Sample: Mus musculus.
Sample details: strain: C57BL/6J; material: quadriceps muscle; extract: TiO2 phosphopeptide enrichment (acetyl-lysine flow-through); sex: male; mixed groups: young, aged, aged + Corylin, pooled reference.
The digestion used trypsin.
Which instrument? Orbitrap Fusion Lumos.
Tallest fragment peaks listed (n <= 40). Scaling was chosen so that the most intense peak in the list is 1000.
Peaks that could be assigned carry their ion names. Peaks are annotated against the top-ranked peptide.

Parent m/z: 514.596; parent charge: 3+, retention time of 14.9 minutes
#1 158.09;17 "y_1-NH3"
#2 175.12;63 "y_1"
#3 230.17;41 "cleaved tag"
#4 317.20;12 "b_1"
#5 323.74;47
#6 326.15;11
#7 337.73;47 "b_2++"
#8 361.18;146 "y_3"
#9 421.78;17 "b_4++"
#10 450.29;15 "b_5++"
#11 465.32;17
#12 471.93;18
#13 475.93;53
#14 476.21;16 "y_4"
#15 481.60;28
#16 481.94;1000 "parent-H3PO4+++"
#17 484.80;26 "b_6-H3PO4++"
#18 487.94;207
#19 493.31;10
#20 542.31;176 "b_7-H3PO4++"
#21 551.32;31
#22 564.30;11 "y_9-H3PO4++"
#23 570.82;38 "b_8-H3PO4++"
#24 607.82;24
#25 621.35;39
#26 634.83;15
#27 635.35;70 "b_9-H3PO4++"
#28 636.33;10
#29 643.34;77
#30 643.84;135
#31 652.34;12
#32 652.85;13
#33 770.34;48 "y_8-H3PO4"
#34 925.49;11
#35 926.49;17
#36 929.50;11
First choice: [TMT6plex]-SK[TMT6plex]PAGS[Phospho]DGER [99%]
Modified residues: a TMT 6/10/11-plex tag on the N-terminus, a TMT 6/10/11-plex tag on K2 and phosphorylation on S6
Monoisotopic mass: 1540.7652 Da
Bond coverage: 7 of 9
Source protein: Heterogeneous nuclear ribonucleoprotein U-like protein 2 (Hnrnpul2, Q00PI9)
Protein positions: 186-195
Organism: Mus musculus
Residues whose order the peaks leave open: P3-A4, G8-E9